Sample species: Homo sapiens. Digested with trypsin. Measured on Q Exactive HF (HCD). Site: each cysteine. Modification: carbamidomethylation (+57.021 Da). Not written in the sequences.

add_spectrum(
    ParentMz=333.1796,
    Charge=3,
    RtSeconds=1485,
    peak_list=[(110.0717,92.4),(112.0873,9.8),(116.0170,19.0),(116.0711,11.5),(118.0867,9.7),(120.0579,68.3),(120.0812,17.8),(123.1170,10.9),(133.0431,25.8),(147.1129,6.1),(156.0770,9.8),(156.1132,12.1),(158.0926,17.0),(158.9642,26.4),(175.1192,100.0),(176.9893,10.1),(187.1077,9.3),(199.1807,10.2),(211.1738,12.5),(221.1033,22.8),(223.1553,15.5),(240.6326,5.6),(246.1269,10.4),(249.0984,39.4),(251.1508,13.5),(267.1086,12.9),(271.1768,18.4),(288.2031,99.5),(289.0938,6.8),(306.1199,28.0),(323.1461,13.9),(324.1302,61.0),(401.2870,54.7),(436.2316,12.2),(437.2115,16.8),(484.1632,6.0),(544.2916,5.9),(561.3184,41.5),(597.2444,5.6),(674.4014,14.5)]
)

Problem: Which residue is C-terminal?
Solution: R (arginine).

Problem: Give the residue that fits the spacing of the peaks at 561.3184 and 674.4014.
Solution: The match is leucine or isoleucine (L/I): gap 113.0830, residue mass 113.0841.

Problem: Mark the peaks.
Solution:
- 175.12: y(1)
- 288.20: y(2)
- 110.07: immonium H
- 324.13: b(3)
- 401.29: y(3)
- 561.32: y(4)
- 249.10: int. EH-H2O
- 306.12: b(3)-H2O
- 133.04: immonium C(cam)
- 271.18: y(2)-NH3
- 158.09: y(1)-NH3
- 437.21: b(4)
- 223.16: int. HI-CO
- 674.40: y(5)
- 251.15: int. HI
- 267.11: int. EH
- 112.09: immonium R-NH3
- 544.29: y(4)-NH3
- 597.24: b(5)

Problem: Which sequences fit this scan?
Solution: GEHICLIR - high

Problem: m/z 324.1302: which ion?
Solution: m/z 324.1302 corresponds to b(3), i.e. the first 3 residues (GEH), charge 1+.

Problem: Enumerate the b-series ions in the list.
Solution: b3, b4 and b5.

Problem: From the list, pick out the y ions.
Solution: y1, y2, y3, y4 and y5.